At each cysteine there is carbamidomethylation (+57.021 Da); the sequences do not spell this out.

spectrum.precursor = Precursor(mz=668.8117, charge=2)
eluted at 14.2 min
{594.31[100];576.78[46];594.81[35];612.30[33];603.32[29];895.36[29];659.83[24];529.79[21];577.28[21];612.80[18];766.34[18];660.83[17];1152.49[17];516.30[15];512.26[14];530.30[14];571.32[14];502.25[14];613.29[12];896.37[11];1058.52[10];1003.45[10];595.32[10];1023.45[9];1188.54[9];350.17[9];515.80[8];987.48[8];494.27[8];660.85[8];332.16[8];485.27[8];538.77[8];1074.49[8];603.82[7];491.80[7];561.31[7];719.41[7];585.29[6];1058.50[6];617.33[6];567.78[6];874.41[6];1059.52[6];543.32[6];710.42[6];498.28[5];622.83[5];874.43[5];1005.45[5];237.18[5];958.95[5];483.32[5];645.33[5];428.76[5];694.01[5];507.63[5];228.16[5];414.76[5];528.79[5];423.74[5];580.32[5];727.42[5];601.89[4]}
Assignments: y(3)-H2O at 332.16, y(3) at 350.17, b(8)(2+) at 494.27, y(8)(2+) at 512.26, b(9)(2+) at 529.79, a(5) at 543.32, b(5) at 571.32, y(9)(2+) at 576.78, b(10)(2+) at 594.31, y(10)-H2O(2+) at 603.32, y(10)(2+) at 612.30, p-H2O(2+) at 659.83, b(6)-NH3 at 710.42, b(6) at 727.42, y(6) at 766.34, y(7) at 895.36, y(7) 13C at 896.37, b(8) at 987.48, y(8)-H2O at 1005.45, y(8) at 1023.45, b(9) at 1058.52, b(9) 13C at 1059.52, y(9) at 1152.49
Best match: LAEKEREMAEM [very strong, 99%]
Modified residues: none | Chemical formula: C54H93N15O20S2 | Precursor mass error: -5.6 ppm | Matched intensity: 55% | Bonds covered: 9 of 10 | Protein match: Prelamin-A/C (LMNA, P02545) | Organism: Homo sapiens | Measured neutral mass: 1335.609 Da | Cleavage: one end was not made by the enzyme

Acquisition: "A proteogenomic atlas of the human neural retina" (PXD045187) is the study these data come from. The sample was prepared from Homo sapiens. The proteins underwent chymotrypsin digestion. Data acquired on timsTOF Pro 2. Expect fragment mass errors of up to 0.5 m/z.